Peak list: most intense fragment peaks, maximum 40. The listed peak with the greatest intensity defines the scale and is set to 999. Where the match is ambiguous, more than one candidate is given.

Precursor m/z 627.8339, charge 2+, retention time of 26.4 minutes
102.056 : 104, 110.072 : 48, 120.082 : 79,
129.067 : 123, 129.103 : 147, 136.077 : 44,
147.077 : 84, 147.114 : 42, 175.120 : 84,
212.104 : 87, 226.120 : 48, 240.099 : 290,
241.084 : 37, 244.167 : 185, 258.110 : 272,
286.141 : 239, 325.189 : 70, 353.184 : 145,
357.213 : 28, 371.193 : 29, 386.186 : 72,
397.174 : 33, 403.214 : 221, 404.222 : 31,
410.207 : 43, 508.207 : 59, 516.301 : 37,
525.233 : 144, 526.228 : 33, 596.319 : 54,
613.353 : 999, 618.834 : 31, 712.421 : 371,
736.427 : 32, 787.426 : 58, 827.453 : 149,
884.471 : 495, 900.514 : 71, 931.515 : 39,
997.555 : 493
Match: EQLGDVPLPMR
How sure: 99%
Mods: none
Calculated mass: 1253.6438 Da
Precursor error: +7.5 ppm
Bonds covered: 8 of 10
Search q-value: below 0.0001
Order not shown by the fragments: E1-Q2, P9-M10
What each peak is: a1+ 102.056 | y1+ 175.120 | b2-H2O+ 240.099 | b2-NH3+ 241.084 | b2+ 258.110 | LGD internal 286.141 | b3-H2O+ 353.184 | b3+ 371.193 | y3-NH3+ 386.186 | y3+ 403.214 | b4-H2O+ 410.207 | y4+ 516.301 | b5-H2O+ 525.233 | y5+ 613.353 | y6+ 712.421 | y7+ 827.453 | y8+ 884.471 | y9+ 997.555

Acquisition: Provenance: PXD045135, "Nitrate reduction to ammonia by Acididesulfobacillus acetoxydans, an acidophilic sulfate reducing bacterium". In terms of species, the sample is from Acididesulfobacillus acetoxydans. The sample: strain: DSM 29876; material: cells; medium: anoxic basal medium with glycerol and yeast extract; time: mid-exponential phase; treatment: nitrate as electron acceptor (20 mM nitrate). Enzymatic digestion was performed using trypsin. How were the spectra acquired? On Orbitrap Exploris 480, using HCD.